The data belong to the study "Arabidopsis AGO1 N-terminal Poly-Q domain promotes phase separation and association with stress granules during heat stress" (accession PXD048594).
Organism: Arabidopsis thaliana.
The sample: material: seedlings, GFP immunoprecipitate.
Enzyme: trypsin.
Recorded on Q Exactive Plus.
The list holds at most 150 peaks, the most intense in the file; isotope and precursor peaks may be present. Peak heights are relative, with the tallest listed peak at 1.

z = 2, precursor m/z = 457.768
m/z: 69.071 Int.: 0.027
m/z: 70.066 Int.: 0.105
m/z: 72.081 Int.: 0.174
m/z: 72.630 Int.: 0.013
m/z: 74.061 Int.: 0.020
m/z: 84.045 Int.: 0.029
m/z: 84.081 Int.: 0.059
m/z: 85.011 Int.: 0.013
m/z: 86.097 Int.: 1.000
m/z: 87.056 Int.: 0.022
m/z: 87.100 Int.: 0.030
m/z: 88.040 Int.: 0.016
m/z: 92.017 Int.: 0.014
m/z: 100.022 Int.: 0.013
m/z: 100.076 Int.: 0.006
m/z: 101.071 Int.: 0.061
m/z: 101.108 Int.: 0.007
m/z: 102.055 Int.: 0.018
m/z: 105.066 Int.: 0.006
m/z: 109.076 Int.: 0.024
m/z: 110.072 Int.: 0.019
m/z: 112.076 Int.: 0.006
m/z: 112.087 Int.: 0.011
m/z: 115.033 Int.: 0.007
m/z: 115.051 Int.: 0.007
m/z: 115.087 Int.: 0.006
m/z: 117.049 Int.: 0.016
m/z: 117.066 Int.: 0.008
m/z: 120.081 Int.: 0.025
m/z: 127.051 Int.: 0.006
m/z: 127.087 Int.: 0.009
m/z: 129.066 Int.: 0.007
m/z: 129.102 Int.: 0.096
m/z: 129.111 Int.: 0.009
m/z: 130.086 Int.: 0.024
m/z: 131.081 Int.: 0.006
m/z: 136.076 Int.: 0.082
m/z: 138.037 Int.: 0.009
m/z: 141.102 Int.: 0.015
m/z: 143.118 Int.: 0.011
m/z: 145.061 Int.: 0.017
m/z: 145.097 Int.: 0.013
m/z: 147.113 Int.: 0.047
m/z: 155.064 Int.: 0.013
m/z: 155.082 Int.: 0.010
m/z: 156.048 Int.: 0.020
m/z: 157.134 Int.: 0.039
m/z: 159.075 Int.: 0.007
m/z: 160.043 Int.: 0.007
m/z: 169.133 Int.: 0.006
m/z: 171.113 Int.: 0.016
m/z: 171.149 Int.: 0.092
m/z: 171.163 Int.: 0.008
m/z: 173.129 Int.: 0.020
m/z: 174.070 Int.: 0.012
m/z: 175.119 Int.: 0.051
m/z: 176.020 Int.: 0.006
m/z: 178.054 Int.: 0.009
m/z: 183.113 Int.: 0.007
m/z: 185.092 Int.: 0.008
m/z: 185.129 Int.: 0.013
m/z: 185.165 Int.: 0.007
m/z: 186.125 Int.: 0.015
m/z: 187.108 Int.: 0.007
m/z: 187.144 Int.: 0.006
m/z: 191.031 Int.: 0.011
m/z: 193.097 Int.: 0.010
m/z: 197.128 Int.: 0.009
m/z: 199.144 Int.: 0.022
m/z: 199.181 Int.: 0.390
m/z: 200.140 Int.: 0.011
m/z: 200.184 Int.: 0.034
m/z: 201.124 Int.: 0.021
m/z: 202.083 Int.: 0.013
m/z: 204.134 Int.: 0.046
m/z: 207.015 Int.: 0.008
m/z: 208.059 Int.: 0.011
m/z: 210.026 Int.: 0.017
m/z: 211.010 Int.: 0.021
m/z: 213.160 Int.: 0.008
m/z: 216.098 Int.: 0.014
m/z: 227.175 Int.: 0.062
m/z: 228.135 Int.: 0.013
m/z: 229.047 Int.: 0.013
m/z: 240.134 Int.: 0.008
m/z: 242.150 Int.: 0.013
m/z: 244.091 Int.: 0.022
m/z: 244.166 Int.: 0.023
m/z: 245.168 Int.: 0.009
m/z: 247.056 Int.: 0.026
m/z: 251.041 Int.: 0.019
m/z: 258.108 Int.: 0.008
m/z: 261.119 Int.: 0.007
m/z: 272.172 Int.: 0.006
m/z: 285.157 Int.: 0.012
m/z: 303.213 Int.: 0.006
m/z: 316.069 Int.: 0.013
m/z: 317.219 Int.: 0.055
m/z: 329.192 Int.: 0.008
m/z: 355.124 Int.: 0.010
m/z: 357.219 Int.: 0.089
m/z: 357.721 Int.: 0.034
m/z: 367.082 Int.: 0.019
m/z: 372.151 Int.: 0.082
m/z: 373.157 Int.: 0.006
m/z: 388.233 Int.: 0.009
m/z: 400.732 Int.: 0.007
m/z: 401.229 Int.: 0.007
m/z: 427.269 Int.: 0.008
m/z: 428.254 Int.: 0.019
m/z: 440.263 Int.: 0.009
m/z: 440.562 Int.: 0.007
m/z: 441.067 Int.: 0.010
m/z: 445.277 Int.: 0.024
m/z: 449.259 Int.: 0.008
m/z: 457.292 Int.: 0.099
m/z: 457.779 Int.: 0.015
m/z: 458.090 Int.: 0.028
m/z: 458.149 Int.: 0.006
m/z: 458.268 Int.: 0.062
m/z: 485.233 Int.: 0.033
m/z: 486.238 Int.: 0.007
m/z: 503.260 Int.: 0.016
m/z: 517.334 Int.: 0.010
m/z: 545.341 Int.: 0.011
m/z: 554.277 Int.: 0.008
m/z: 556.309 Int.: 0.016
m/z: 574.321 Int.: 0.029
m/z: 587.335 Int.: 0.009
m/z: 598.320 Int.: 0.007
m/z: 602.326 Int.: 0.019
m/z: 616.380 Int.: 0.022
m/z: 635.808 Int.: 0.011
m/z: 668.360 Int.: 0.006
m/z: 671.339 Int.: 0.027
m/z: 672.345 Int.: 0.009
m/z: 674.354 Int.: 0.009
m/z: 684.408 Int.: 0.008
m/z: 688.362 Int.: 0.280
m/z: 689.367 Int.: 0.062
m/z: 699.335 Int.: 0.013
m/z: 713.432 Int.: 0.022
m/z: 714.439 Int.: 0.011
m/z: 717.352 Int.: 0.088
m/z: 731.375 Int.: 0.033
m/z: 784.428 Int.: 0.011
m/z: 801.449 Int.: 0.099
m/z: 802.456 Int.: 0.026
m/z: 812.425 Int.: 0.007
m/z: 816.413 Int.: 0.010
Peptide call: IINEQLGK - confident, 99%
Mods: none
Elemental formula: C40H71N11O13
Matched intensity: 58%
Cleavages seen: 7 of 7
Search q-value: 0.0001
Neutral mass: 913.521 Da
Order not shown by the fragments: none
Annotation: immonium E-H2O (84.045), immonium K-NH3 (84.081), immonium L/I (86.097), immonium N (87.056), immonium L/I iso1 (87.100), immonium Q (101.071), immonium K (101.108), immonium E (102.055), y1-H2O (129.102), y1-NH3 (130.086), int. LG-CO (143.118), y1 (147.113), int. LG (171.113), y2-H2O (186.125), y2-NH3 (187.108), a2 (199.181), int. IN-CO (200.140), a2 iso1 (200.184), y2 (204.134), int. NE-CO (216.098), b2 (227.175), int. IN (228.135), int. QL (242.150), int. NE (244.091), int. EQ (258.108), y3 (317.219), int. NEQ (372.151), int. NEQ iso1 (373.157), y7++ (401.229), y4-H2O (427.269), y4-NH3 (428.254), y4 (445.277), precursor-NH3++ (449.259), int. INEQ (485.233), int. INEQ iso1 (486.238), y5-H2O (556.309), y5 (574.321), b5 (598.320), y6-NH3 (671.339), y6-NH3 iso1 (672.345), y6 (688.362), y6 iso1 (689.367), y7 (801.449), y7 iso1 (802.456)